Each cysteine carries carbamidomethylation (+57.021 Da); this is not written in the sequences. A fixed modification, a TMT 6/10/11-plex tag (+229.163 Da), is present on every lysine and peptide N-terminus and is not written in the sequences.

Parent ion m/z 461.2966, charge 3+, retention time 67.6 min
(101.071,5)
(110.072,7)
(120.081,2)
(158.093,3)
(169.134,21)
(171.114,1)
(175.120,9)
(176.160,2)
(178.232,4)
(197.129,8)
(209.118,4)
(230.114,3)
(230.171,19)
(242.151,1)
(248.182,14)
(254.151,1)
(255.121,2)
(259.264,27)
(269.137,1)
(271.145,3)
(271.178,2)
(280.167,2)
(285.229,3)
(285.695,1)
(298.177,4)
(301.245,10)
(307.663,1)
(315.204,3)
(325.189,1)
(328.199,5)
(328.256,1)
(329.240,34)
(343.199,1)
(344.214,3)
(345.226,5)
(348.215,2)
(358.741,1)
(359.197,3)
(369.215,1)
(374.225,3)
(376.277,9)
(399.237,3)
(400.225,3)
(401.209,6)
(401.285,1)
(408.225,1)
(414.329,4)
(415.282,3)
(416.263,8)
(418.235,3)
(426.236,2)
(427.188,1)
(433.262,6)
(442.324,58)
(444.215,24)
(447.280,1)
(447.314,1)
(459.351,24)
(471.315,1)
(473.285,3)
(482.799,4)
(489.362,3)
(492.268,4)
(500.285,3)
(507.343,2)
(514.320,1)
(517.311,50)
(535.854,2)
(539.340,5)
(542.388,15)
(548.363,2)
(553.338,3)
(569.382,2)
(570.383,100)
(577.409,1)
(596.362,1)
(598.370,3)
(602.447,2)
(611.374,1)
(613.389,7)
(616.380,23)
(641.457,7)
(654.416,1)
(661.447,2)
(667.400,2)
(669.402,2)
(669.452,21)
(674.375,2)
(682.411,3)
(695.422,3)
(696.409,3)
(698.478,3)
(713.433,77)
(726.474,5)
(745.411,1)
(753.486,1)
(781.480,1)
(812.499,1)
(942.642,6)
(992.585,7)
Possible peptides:
1. VLQVPVTAGIR [very high, 99%]
Modified residues: only the fixed ones | Formula: C60[13C]4H113N16[15N]O16 | Matched intensity: 68% | Bonds covered: 9 of 10 | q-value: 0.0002 | Source protein: PTS system fructose-specific EIIABC component (fruA, P71012) | Location: 246-256 | Organism: Bacillus subtilis | Stretches of unproven order: G9-I10
Fragment annotation: 570.383 -> b3, 713.433 -> y7, 442.324 -> b2, 517.311 -> y5, 329.240 -> b1, 616.380 -> y6, 169.134 -> int(VP-CO), 669.452 -> b4, 230.171 -> whole tag, 542.388 -> a3, 301.245 -> a1, 175.120 -> y1, 416.263 -> y4, 197.129 -> int(VP), 641.457 -> a4, 328.199 -> y3-NH3, 101.071 -> immonium Q, 345.226 -> y3, 298.177 -> int(PVT), 414.329 -> a2, 399.237 -> y4-NH3, 598.370 -> y6-H2O, 696.409 -> y7-NH3, 158.093 -> y1-NH3, 230.114 -> int(TAG), 695.422 -> y7-H2O, 500.285 -> y5-NH3, 280.167 -> int(PVT-H2O), 271.178 -> y2-NH3, 426.236 -> int(PVTAG), 348.215 -> y7-H2O²⁺, 242.151 -> int(LQ), 343.199 -> int(TAGI), 171.114 -> int(GI), 369.215 -> int(PVTA), 812.499 -> y8, 325.189 -> int(QVP)

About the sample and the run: Sample source (organism): Bacillus subtilis PY79. The proteins were cleaved with trypsin. The instrument used was Orbitrap Fusion.